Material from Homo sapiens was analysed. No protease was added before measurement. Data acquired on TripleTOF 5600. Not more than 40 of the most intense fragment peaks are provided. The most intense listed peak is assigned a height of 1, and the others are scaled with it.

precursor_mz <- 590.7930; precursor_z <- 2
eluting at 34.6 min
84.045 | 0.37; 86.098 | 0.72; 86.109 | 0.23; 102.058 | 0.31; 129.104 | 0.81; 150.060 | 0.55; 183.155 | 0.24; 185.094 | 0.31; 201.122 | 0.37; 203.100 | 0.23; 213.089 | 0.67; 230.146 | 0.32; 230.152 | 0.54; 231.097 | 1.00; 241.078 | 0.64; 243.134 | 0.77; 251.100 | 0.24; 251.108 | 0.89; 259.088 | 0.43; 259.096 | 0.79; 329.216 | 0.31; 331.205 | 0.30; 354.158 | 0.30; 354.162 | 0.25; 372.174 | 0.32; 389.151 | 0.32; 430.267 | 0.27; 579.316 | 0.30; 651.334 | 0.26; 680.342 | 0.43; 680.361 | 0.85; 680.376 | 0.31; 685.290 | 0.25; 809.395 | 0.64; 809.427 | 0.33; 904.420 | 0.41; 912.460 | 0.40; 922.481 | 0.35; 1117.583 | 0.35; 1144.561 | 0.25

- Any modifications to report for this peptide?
  Nope.

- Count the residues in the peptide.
  The peptide is 10 residues long.

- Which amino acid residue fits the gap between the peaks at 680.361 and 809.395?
  The two peaks differ by 129.034; this matches glutamate (E), residue mass 129.043.

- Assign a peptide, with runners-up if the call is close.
  EELETTKVTM, probability 99%

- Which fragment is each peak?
  immonium E-H2O	84.045
immonium L/I	86.098
y1	150.060
internal VT	201.122
internal TT	203.100
a2	231.097
b2-H2O	241.078
internal EL	243.134
y2	251.108
b2	259.096
internal TKV	329.216
b3-H2O	354.162
b3	372.174
internal TTKV	430.267
y5	579.316
y6	680.361
y7	809.395
b8-H2O	912.460
y8	922.481

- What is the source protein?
  Protein TALPID3 (KIAA0586, Q9BVV6), residues 408 to 417.